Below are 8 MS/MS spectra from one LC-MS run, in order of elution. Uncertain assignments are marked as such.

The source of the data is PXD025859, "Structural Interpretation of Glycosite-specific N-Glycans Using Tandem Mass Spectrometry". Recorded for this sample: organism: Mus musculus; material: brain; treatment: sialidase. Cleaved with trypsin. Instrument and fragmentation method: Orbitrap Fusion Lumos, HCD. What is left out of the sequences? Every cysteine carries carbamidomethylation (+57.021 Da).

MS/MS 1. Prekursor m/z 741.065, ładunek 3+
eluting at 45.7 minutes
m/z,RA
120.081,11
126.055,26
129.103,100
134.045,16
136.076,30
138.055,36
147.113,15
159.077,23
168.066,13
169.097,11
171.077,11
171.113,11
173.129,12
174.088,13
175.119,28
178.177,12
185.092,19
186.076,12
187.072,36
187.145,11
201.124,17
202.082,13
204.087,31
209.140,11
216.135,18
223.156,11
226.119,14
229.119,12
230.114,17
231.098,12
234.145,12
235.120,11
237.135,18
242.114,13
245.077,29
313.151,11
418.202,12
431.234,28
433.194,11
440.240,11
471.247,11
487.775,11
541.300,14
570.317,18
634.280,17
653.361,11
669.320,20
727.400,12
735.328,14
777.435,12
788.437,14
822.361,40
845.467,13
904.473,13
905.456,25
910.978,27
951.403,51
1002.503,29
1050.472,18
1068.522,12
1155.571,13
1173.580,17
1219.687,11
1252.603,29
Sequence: NSKPIHTTILNPHVHVIGED - 90%
Formula: C98H157N29O30
Calculated mass: 2220.1651 Da
Share of listed intensity explained: 23%
Precursor neutral mass: 2220.173 Da
Fragment matches: 134.045 is y1, 174.088 is a2, 202.082 is b2, 245.077 is y2-H2O, 313.151 is b3-NH3, 431.234 is b8-H2O²⁺, 433.194 is y4, 440.240 is b8²⁺, 471.247 is int. PHVH, 487.775 is b9-H2O²⁺, 570.317 is int. PHVHV, 669.320 is y6, 727.400 is b13²⁺, 845.467 is b15²⁺, 905.456 is y8, 1002.503 is y9, 1219.687 is b11

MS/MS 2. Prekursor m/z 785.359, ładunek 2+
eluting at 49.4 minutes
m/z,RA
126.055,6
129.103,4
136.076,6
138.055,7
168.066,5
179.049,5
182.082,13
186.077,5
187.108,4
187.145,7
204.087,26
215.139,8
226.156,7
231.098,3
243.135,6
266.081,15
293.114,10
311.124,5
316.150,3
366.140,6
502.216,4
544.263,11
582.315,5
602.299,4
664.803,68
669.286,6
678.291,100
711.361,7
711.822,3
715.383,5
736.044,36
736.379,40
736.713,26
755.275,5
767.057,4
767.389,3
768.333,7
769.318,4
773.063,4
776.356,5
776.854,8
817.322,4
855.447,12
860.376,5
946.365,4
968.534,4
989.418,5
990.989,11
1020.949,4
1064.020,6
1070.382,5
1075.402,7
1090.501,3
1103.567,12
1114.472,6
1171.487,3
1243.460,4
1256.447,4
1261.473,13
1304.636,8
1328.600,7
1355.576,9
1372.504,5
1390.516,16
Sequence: TLPSGPPGHTMEVSC - 50%
Precursor neutral mass: 1568.703 Da
Fragment matches: 179.049 is y1, 187.145 is a2, 215.139 is b2, 266.081 is y2, 316.150 is int. EVS, 669.286 is y13-H2O²⁺, 678.291 is y13²⁺, 776.356 is prec-H2O²⁺, 776.854 is prec-H2O²⁺ M+1, 1114.472 is y10, 1171.487 is y11, 1304.636 is b13, 1355.576 is y13

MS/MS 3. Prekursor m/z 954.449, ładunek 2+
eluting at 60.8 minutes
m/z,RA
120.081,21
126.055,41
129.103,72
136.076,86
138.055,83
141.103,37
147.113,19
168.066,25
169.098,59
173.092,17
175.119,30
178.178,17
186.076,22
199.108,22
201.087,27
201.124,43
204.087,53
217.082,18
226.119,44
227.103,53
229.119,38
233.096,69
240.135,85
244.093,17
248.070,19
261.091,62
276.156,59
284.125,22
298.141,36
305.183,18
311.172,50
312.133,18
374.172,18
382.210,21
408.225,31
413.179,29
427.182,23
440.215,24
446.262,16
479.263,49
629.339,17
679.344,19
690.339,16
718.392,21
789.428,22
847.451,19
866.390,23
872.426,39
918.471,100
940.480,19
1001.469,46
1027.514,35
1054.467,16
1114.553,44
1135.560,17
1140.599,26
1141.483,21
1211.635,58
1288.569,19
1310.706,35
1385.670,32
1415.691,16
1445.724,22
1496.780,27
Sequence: EVYMGN[Deamidated]VIQ[Deamidated]GGEGQAPTR - 85%
Formula: C80H126N22O30S
Calculated mass: 1906.8731 Da
Share of listed intensity explained: 18%
Precursor neutral mass: 1906.883 Da
Fragment matches: 136.076 is imm Y, 175.119 is y1, 201.124 is a2, 229.119 is b2, 374.172 is b3-H2O, 629.339 is y6, 872.426 is y9, 1001.469 is y10, 1114.553 is y11, 1385.670 is y14

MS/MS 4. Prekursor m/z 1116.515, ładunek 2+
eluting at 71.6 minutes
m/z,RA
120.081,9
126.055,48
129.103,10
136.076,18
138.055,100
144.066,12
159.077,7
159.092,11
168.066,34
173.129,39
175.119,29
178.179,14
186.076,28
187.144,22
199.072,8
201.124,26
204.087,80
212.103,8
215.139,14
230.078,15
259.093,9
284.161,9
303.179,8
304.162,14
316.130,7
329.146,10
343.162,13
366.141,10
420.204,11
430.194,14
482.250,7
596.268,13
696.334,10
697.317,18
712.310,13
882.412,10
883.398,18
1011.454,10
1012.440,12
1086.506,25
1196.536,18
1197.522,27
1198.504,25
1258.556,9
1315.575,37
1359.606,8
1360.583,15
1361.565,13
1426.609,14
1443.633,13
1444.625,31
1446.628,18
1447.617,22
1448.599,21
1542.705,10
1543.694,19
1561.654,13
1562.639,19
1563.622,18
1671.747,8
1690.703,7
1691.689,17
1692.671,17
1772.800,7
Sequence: TISASTQ[Deamidated]VQGGDFNLYENMR - 80%; TISASTQVQ[Deamidated]GGDFNLYENMR - 20%
Precursor neutral mass: 2231.015 Da
Fragment matches under the best match: 120.081 is imm F, 136.076 is imm Y, 175.119 is y1, 187.144 is a2, 215.139 is b2, 230.078 is int. GGD, 284.161 is b3-H2O, 420.204 is y3, 712.310 is y5, 1086.506 is y8, 1258.556 is y10, 1315.575 is y11, 1426.609 is y12-NH3, 1443.633 is y12, 1542.705 is y13, 1671.747 is y14, 1772.800 is y15

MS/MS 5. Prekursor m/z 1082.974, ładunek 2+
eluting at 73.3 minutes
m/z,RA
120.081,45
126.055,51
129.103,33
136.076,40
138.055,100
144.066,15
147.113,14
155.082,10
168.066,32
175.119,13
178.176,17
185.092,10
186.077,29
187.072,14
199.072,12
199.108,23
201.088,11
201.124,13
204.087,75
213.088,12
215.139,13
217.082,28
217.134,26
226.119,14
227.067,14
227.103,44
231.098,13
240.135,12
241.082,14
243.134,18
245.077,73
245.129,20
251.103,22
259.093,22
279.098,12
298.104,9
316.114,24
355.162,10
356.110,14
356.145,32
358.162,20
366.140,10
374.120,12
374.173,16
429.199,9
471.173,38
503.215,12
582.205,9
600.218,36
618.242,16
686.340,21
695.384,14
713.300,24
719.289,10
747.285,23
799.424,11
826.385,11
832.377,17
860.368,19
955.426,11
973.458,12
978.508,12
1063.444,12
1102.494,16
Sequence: FPEEDEILEKDEALEDED - 85%
Formula: C92H137N19O41
Calculated mass: 2163.9219 Da
Share of listed intensity explained: 39%
Precursor neutral mass: 2163.933 Da
Fragment matches: 120.081 is imm F, 217.134 is a2, 245.077 is y2-H2O, 245.129 is b2, 298.104 is int. DEA-H2O, 316.114 is int. DEA, 356.110 is int. EED-H2O, 356.145 is int. PEE, 358.162 is int. DEI, 374.120 is int. EED, 374.173 is b3, 429.199 is int. DEAL, 471.173 is int. PEED, 503.215 is b4, 600.218 is int. PEEDE, 618.242 is b5, 713.300 is int. PEEDEI, 719.289 is a6, 747.285 is b6, 832.377 is a7, 860.368 is b7, 973.458 is b8, 1063.444 is y9, 1102.494 is b9

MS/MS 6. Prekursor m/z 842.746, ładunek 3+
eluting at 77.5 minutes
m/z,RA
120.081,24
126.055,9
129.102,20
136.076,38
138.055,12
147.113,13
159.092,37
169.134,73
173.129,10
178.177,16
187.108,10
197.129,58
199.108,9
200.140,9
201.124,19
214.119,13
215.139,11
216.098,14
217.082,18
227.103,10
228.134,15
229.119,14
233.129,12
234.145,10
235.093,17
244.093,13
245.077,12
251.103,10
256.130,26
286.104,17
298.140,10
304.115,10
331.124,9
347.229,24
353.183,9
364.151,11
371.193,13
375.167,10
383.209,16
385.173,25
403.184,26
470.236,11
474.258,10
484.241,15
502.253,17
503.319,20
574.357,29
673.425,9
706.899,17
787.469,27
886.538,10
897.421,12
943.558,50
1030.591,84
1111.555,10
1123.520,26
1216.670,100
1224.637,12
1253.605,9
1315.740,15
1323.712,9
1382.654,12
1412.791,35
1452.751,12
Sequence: YAELLVSQ[Deamidated]GVVN[Deamidated]QPEYEEEISK - 25%; YAELLVSQ[Deamidated]GVVNQ[Deamidated]PEYEEEISK - 25%; YAELLVSQGVVN[Deamidated]Q[Deamidated]PEYEEEISK - 15%
Precursor neutral mass: 2525.216 Da
Fragment matches under the best match: 129.102 is y1-H2O, 136.076 is imm Y, 147.113 is y1, 234.145 is y2, 347.229 is y3, 364.151 is b3, 897.421 is y7, 1123.520 is y9

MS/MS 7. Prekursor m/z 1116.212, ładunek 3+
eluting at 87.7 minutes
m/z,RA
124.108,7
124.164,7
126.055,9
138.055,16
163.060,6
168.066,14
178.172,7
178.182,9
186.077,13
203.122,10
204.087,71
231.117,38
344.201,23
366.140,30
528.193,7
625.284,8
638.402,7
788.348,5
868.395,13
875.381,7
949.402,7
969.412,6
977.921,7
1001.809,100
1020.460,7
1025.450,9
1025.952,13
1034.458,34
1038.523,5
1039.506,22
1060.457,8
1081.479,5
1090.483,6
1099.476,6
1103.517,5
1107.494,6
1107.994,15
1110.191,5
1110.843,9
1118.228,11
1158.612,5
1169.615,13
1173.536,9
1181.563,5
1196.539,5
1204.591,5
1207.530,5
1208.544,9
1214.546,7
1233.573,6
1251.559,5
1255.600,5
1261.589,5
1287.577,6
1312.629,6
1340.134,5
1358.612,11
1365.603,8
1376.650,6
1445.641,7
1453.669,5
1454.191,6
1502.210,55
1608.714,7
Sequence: unknown
Precursor neutral mass: 3345.614 Da

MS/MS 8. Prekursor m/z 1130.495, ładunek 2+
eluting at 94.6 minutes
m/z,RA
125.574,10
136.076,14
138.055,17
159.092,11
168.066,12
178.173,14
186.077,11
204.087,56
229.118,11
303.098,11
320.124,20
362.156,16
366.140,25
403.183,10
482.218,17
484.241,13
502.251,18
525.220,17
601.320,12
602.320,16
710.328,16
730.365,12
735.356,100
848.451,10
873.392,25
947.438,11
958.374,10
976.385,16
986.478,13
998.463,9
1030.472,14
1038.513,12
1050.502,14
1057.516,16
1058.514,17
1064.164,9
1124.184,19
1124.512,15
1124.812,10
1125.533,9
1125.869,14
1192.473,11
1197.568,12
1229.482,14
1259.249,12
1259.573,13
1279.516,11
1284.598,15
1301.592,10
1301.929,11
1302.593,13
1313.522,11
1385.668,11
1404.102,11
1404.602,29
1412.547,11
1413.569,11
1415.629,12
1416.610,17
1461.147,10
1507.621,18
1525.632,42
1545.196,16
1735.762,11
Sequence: EQQEDSSATSFSDLPLYLDD - 90%
Formula: C96H142N22O41
Calculated mass: 2258.9703 Da
Share of listed intensity explained: 32%
Precursor neutral mass: 2258.975 Da
Fragment matches: 136.076 is imm Y, 362.156 is y3, 525.220 is y4, 602.320 is int. PLYLD, 735.356 is y6, 958.374 is b9-H2O, 976.385 is b9, 1050.502 is y9, 1192.473 is b11-H2O, 1197.568 is y10, 1279.516 is b12-H2O, 1284.598 is y11, 1412.547 is b13, 1507.621 is b14-H2O, 1525.632 is b14, 1735.762 is b16